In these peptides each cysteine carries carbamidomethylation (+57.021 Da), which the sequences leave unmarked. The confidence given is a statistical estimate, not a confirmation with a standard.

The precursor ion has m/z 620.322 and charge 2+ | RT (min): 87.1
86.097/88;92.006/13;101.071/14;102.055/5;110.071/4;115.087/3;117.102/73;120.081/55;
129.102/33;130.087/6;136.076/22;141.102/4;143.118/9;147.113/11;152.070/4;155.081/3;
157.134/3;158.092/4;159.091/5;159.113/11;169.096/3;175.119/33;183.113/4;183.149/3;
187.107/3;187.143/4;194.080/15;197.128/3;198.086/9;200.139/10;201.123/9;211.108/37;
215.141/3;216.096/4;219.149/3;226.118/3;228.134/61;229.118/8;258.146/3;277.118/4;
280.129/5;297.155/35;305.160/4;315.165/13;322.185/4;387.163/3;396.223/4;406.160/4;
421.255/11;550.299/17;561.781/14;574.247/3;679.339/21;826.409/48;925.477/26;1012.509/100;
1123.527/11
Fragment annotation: imm(Q) at 101.071 | imm(E) at 102.055 | imm(F) at 120.081 | y1-NH3 at 158.092 | int SV-CO at 159.113 | int SV-H2O at 169.096 | y1 at 175.119 | int SV at 187.107 | int QS-H2O at 198.086 | a2 at 200.139 | int EV-CO at 201.123 | b2-NH3 at 211.108 | int QS at 216.096 | b2 at 228.134 | int EV at 229.118 | int FE at 277.118 | b3-H2O at 297.155 | y2-NH3 at 305.160 | b3 at 315.165 | y2 at 322.185 | b4-H2O at 396.223 | int FEE at 406.160 | y3 at 421.255 | y4 at 550.299 | y9-H2O 2+ at 561.781 | y5 at 679.339 | y6 at 826.409 | y7 at 925.477 | y8 at 1012.509
Candidate: VQSVFEEVFR, 0.99
Elemental formula: C57H86N14O17
Protein: Mg-protoporphyrin IX chelatase (chlI, G9FIB3)
Taxon: Phaeocystis antarctica

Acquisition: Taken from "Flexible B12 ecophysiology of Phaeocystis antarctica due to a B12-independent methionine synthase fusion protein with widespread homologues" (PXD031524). Taxon: Phaeocystis antarctica. Proteins were proteolysed with trypsin. Instrument: Q Exactive.